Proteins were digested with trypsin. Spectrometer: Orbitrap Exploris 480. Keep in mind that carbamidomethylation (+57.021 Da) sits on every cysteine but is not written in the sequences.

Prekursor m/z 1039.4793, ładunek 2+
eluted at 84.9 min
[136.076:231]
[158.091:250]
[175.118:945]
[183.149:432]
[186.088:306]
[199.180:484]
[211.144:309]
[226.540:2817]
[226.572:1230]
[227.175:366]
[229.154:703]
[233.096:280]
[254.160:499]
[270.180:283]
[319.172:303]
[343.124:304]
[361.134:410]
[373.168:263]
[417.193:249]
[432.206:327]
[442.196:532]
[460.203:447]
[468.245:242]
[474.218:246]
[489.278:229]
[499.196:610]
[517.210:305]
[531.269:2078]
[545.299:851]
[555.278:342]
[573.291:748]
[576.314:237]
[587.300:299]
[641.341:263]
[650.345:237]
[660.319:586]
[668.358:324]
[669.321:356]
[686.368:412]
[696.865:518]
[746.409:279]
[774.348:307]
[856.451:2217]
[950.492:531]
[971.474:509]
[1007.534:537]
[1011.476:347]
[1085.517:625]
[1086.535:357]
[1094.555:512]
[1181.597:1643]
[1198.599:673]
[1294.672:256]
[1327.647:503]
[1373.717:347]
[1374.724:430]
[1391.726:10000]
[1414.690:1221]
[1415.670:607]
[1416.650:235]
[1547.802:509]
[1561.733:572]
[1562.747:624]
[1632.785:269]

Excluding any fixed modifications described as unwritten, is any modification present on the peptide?
No modification to report.

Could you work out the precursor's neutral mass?
The neutral mass is 2076.944 Da, from (m/z − 1.00728) × 2.

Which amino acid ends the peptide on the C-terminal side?
Arginine, R.

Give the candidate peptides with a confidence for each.
EMANAFSELNDPVDQLER, 99%

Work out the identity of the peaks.
856.451: y7; 1181.597: y10-NH3; 1414.690: y12; 175.118: y1; 545.299: y4; 1198.599: y10; 1085.517: y9; 1562.747: y13 iso1; 499.196: b5-H2O; 660.319: y5; 1561.733: y13; 971.474: y8; 1327.647: y11; 517.210: b5; 233.096: a2; 1632.785: y14; 158.091: y1-NH3

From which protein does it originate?
Lysine--tRNA ligase (lysS, A0AAE6CDX0), residues 402 to 419.